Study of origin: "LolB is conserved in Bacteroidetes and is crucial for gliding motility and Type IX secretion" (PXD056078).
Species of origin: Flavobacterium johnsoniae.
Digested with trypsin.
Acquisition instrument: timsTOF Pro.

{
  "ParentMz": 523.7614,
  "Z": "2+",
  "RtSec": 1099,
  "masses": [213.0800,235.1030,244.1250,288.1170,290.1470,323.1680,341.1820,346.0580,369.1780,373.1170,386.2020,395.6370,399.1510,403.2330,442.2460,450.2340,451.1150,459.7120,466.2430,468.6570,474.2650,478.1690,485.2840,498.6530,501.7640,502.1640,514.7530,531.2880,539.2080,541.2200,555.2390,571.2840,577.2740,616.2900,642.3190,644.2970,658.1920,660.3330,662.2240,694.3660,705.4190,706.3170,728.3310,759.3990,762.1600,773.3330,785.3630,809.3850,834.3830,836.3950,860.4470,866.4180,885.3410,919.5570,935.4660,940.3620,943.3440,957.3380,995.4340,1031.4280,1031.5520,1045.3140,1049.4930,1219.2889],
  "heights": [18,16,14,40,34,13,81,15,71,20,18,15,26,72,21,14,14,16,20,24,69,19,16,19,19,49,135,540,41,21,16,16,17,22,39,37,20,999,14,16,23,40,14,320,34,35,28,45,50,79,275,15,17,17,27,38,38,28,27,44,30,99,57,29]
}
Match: GETVEGAIDR (0.99)
Modified residues: none | Molecular formula: C42H71N13O18 | Precursor error: +4.1 ppm | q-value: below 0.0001 | Source protein: Ribonucleoside-diphosphate reductase, alpha chain (BKM63_19655, A0A1J7BNB6) | Protein positions: 40-49 | Protein's organism: Flavobacterium johnsoniae
Peak identities:
288.12  b3
290.15  y2
369.18  b4-H2O
386.20  y3-NH3
403.23  y3
474.27  y4
514.75  parent-H2O^2
531.29  y5
555.24  b6-H2O
616.29  a7
642.32  y6-H2O
644.30  b7
660.33  y6
759.40  y7
860.45  y8